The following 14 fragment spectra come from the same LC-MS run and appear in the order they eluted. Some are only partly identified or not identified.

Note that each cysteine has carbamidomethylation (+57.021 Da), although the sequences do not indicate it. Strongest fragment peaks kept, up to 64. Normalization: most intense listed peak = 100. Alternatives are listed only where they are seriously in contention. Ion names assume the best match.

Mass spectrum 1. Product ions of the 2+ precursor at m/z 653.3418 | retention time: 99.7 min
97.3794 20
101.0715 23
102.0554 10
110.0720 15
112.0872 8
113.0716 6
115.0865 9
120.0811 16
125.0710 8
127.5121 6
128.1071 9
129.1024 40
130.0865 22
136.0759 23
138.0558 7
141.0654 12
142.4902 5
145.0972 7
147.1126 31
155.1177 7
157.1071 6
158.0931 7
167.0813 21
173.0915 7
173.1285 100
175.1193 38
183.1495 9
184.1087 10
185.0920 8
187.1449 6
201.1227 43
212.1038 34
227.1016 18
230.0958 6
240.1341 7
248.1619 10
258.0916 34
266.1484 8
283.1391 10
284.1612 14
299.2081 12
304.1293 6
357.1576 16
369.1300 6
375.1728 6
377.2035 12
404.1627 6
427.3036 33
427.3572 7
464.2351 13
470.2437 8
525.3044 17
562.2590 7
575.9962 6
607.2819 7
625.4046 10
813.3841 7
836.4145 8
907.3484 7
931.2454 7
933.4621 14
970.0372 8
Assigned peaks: y_1 at 147.1126; y_2 at 248.1619; y_4 at 464.2351; y_7 at 836.4145; y_8 at 933.4621; b_2 at 201.1227; y_1-18 at 129.1024; y_1-17 at 130.0865; b_3-18 at 284.1612; a_2 at 173.1285; int PCV at 357.1576; int PCVL at 470.2437
Possible sequences: {"TVTAPCVLDTTK": 0.99}
Modifications: only the fixed ones | Monoisotopic mass: 1304.6646 Da | Observed mass: 1304.669 Da

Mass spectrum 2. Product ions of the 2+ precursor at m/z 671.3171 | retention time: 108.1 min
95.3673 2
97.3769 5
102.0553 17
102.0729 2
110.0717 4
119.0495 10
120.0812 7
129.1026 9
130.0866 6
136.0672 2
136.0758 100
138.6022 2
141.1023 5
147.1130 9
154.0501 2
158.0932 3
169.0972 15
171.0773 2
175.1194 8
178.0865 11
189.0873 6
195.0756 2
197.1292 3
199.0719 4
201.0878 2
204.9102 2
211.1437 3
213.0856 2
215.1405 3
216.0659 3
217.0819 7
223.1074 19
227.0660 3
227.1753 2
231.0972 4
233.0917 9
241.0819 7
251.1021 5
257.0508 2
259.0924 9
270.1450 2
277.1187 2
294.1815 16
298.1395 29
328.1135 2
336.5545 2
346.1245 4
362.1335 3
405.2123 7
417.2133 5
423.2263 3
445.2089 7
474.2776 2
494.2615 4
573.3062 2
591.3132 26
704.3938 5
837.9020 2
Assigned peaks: y_1 at 147.1130; y_2 at 294.1815; y_3 at 423.2263; y_4 at 494.2615; y_5 at 591.3132; y_6 at 704.3938; b_2 at 251.1021; y_1-18 at 129.1026; y_1-17 at 130.0866; y_3-18 at 405.2123; y_5-18 at 573.3062; b_2-18 at 233.0917; b_3-18 at 362.1335; a_2 at 223.1074; int PA-28 at 141.1023; int PA at 169.0972; int SE-28 at 189.0873; int SE-18 at 199.0719; int AE at 201.0878; int LP at 211.1437; int SE at 217.0819; int EE-28 at 231.0972; int EE-18 at 241.0819; int EE at 259.0924; int EF at 277.1187; int PAE at 298.1395; int SEE-18 at 328.1135; int SEE at 346.1245; int PAEF at 445.2089; immonium E at 102.0553; immonium F at 120.0812; immonium Y at 136.0758
Possible sequences: {"YSEEELPAEFK": 0.99}
Modifications: none | Monoisotopic mass: 1340.6136 Da | Observed mass: 1340.620 Da

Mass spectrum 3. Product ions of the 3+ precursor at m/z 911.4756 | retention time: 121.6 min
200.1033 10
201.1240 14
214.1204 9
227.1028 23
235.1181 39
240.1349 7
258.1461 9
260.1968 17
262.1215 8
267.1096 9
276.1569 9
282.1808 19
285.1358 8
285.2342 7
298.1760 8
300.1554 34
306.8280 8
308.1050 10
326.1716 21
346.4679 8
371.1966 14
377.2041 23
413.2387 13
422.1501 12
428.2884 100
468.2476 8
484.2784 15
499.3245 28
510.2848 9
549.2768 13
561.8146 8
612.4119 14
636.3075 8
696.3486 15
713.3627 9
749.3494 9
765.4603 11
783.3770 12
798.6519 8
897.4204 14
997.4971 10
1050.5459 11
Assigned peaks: y_2 at 276.1569; y_3 at 377.2041; y_5 at 636.3075; y_6 at 783.3770; y_7 at 897.4204; b_2 at 201.1240; b_5 at 549.2768; b_6 at 696.3486; b_9 at 1050.5459; y_2-18 at 258.1461
Possible sequences: {"LSNPHFKPEVAAQTTLVNFCVTEK via the M+2 peak": 0.85}
Modifications: only the fixed ones | Monoisotopic mass: 2729.3847 Da | Observed mass: 2731.405 Da (M+2 peak)

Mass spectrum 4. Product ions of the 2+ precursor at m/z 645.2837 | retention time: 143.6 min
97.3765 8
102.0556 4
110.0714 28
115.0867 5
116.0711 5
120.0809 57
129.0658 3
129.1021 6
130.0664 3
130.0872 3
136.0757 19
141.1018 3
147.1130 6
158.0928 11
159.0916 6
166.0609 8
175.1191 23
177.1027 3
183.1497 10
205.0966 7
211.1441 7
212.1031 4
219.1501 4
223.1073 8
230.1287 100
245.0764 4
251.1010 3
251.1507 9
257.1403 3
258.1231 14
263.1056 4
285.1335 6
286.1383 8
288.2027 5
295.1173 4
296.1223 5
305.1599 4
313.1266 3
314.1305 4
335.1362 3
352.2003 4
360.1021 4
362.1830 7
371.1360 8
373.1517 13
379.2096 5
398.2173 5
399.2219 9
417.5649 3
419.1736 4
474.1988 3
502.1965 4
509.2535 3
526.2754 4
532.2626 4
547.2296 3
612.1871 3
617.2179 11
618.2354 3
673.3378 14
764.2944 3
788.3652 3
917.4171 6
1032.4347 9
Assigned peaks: y_1 at 175.1191; y_3 at 379.2096; y_4 at 526.2754; y_5 at 673.3378; y_6 at 788.3652; y_7 at 917.4171; b_3 at 373.1517; b_4 at 502.1965; b_5 at 617.2179; b_6 at 764.2944; y_1-17 at 158.0928; y_2-17 at 305.1599; y_3-17 at 362.1830; y_4-17 at 509.2535; b_2-18 at 258.1231; a_4 at 474.1988; immonium E at 102.0556; immonium F at 120.0809
Possible sequences: {"QFD(-18.01)EDFFGFR": 0.40}
Observed mass: 1288.553 Da

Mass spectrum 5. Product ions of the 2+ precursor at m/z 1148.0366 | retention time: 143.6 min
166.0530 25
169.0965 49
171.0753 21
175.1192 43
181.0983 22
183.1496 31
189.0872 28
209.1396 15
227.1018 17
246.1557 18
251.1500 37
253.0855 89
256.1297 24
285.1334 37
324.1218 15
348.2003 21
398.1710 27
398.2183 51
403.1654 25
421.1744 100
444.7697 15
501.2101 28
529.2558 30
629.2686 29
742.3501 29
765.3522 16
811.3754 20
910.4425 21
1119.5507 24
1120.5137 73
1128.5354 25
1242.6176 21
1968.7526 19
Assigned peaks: y_1 at 166.0530; y_2 at 253.0855; y_3 at 324.1218; y_4 at 421.1744; b_4 at 501.2101; b_5 at 629.2686; b_6 at 742.3501; b_10 at 1128.5354; y_2-64 at 189.0872; y_4-18 at 403.1654; b_7-18 at 811.3754; b_8-18 at 910.4425; int PAS at 256.1297
Possible sequences: {"AYHEQLSVAEITNAAFEPASM(+15.99)": 0.90}
Modifications: oxidation on M21 | Monoisotopic mass: 2294.0525 Da | Observed mass: 2294.059 Da

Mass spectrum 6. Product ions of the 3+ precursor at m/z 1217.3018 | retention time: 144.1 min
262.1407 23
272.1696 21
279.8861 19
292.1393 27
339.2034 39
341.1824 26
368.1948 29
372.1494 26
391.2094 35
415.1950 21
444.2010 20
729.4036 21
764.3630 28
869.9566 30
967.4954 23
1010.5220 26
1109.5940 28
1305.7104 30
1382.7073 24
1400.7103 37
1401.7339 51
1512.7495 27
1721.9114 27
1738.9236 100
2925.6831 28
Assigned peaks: y_2 at 262.1407; y_10 at 1010.5220; y_11 at 1109.5940; y_14 at 1400.7103; y_17 at 1738.9236; y_17^2+ at 869.9566; y_14-18 at 1382.7073; y_17-17 at 1721.9114; y_26-17^2+ at 1305.7104; b_5-18 at 372.1494; int PGH at 292.1393; int PIQ at 339.2034; int PGHV at 391.2094
Possible sequences: {"ASSSGITTATGSLQYAATAAVPIQPGHVSYAAAIATDK via the M+2 peak": 0.60}
Observed mass: 3648.884 Da (M+2 peak)

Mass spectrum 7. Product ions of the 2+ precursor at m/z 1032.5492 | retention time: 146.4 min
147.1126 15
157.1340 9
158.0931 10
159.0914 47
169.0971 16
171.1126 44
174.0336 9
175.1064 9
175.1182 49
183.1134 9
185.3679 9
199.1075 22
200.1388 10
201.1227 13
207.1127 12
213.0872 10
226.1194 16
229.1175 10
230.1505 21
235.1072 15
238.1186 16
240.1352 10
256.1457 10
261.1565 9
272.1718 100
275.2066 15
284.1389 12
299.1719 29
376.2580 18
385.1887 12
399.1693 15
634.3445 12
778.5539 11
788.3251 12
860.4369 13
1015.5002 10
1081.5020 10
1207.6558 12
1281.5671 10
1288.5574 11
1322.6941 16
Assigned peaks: y_1 at 147.1126; y_2 at 275.2066; y_3 at 376.2580; y_5 at 634.3445; y_10 at 1207.6558; y_11 at 1322.6941; b_2 at 199.1075; b_3 at 385.1887; a_2 at 171.1126; int PWD at 399.1693; immonium W at 159.0914
Possible sequences: {"TPWDKIDVDFLVEETKK via the M+1 peak": 0.99}
Modifications: none | Monoisotopic mass: 2062.0623 Da | Observed mass: 2063.084 Da (M+1 peak)

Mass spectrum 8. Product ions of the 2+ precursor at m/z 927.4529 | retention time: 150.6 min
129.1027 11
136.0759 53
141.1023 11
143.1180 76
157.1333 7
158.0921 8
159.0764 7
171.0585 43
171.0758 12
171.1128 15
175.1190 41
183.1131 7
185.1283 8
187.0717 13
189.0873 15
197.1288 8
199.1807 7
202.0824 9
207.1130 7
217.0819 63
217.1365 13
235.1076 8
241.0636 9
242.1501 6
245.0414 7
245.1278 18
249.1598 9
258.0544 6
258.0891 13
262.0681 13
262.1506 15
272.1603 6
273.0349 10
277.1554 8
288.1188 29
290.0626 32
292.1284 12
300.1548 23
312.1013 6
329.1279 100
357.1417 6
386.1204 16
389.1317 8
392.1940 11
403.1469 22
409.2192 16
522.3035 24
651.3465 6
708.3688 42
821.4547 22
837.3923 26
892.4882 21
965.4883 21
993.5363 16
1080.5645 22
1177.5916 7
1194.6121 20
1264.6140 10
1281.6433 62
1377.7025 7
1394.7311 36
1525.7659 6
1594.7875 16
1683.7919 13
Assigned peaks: -
Possible sequences: no peptide assigned
Observed mass: 1852.891 Da

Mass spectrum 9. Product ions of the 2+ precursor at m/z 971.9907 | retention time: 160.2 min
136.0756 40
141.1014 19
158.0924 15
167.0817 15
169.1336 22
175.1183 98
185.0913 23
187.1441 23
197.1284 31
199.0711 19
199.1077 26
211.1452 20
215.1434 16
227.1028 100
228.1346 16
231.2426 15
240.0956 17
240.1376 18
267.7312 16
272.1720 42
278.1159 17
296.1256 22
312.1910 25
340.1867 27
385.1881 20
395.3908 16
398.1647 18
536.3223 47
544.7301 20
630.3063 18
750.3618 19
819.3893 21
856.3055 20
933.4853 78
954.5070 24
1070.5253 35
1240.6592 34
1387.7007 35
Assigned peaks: y_1 at 175.1183; y_4 at 536.3223; y_8 at 933.4853; y_9 at 1070.5253; y_11 at 1240.6592; y_12 at 1387.7007; y_1-17 at 158.0924; y_7-17 at 819.3893; b_2-18 at 199.0711; b_3-18 at 296.1256; int PEI at 340.1867; int PNAD at 398.1647
Possible sequences: {"ESPEIFGLHPNADITFR": 0.90}
Modifications: none | Monoisotopic mass: 1941.9585 Da | Observed mass: 1941.967 Da

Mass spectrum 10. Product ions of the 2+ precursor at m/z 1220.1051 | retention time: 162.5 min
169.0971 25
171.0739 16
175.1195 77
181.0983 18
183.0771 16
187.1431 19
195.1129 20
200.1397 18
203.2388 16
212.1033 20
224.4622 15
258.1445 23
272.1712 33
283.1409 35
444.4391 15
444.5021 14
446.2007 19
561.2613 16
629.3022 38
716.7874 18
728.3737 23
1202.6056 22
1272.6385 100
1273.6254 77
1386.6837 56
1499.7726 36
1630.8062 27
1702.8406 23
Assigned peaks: y_1 at 175.1195; y_5 at 629.3022; y_6 at 728.3737; y_11 at 1272.6385; y_12 at 1386.6837; y_13 at 1499.7726; y_14 at 1630.8062; b_3 at 258.1445; b_6-18 at 561.2613; int PA at 169.0971; int NP at 212.1033; int NPA at 283.1409; int PANY at 446.2007
Possible sequences: {"SGLYGTGTAMLNPANYVVYGYAR via the M+1 peak": 0.90}
Modifications: none | Monoisotopic mass: 2437.1736 Da | Observed mass: 2438.196 Da (M+1 peak)

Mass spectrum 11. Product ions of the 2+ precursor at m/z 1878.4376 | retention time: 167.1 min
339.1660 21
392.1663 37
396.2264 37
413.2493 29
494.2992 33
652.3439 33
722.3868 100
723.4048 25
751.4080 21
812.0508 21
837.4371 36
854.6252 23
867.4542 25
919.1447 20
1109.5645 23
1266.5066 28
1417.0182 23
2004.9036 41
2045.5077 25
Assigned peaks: y_4 at 494.2992; y_6 at 722.3868; y_18 at 2004.9036; b_9 at 867.4542; b_11 at 1109.5645; int PALNQQ at 652.3439
Possible sequences: {"IEGANTPALNQQVLSLTPANADVDDLEENPMYLAK via the M+1 peak": 0.55}
Observed mass: 3754.861 Da (M+1 peak)

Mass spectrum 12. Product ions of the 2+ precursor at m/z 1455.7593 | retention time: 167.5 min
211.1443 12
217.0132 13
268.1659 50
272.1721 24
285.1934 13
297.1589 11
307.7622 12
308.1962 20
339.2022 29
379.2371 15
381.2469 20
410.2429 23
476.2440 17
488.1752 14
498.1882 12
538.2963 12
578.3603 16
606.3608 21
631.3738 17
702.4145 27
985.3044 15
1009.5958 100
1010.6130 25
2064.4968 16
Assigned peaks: y_6 at 631.3738; y_7 at 702.4145; y_10 at 1009.5958; b_2 at 211.1443; b_3 at 268.1659; b_4 at 381.2469; int LPP at 308.1962; int PGLA at 339.2022; int PGLAAQ at 538.2963; int PPIANL at 606.3608
Possible sequences: {"LPGLAAQSSMASVDGDEASLPPIANLSLGK via the M+1 peak": 0.60}
Observed mass: 2909.504 Da (M+1 peak)

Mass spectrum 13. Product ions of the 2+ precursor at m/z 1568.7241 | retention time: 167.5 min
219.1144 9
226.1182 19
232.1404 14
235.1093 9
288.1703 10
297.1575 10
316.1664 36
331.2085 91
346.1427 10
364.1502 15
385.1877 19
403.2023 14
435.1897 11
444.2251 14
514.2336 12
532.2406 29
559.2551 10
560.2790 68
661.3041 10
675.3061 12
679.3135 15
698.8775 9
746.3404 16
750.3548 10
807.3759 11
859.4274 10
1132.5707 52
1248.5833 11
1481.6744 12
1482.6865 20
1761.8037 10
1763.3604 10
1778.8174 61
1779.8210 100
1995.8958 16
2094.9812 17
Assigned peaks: y_2 at 232.1404; y_3 at 331.2085; y_5 at 560.2790; y_6 at 675.3061; y_7 at 746.3404; y_8 at 859.4274; y_11 at 1132.5707; y_14 at 1481.6744; y_17 at 1778.8174; b_3 at 226.1182; b_4 at 297.1575; b_5 at 444.2251; b_8 at 807.3759; y_17-17 at 1761.8037; int AF at 219.1144; int FS at 235.1093; int PAF at 316.1664; int FSE-18 at 346.1427; int FSE at 364.1502; int AFSE at 435.1897; int PAFSE at 532.2406; int PAFSEF at 679.3135; y_14 isotope at 1482.6865; y_17 isotope at 1779.8210
Possible sequences: {"GAPAFSEFAYVTDPAEAYDSSVLADNDVGR via the M+2 peak": 0.90}
Modifications: none | Monoisotopic mass: 3133.4153 Da | Observed mass: 3135.434 Da (M+2 peak)

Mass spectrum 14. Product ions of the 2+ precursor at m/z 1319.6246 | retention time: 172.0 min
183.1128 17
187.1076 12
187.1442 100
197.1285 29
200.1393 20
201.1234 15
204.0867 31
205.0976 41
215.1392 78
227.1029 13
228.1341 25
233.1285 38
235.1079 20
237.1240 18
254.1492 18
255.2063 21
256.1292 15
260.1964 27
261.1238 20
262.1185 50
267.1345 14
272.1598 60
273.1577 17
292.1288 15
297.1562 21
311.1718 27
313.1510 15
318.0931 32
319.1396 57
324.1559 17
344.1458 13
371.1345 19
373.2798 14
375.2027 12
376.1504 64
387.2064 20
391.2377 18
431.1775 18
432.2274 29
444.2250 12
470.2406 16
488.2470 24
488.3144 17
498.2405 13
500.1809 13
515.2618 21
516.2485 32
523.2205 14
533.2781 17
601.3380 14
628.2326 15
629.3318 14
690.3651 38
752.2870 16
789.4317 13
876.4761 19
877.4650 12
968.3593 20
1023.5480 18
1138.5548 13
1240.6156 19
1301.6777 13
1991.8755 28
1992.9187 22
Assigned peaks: y_2 at 260.1964; y_3 at 373.2798; y_4 at 488.3144; y_6 at 690.3651; y_7 at 789.4317; y_8 at 876.4761; y_9 at 1023.5480; y_10 at 1138.5548; y_17 at 1991.8755; b_2 at 215.1392; b_3 at 272.1598; b_5 at 533.2781; b_2-18 at 197.1285; b_3-18 at 254.1492; b_5-18 at 515.2618; b_5-17 at 516.2485; b_6-17 at 629.3318; a_2 at 187.1442; int SDD at 318.0931; int GFN at 319.1396; int DDL at 344.1458; int FNI at 375.2027; int PYD at 376.1504; int SDDL at 431.1775; int NIPY at 488.2470; int PYDF at 523.2205
Possible sequences: {"TLGFNIPYDFN(+0.98)DTDFSVSDDLLK via the M+1 peak": 0.85}
Modifications: deamidation on N11 | Monoisotopic mass: 2636.2170 Da | Observed mass: 2637.235 Da (M+1 peak)

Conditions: The biological material was derived from Chlamydomonas reinhardtii. Sample details: strain: M32; genotype: wild type; material: isolated cilia. Proteins were cut into peptides with trypsin. The instrument was Q Exactive HF, and the fragmentation method was HCD.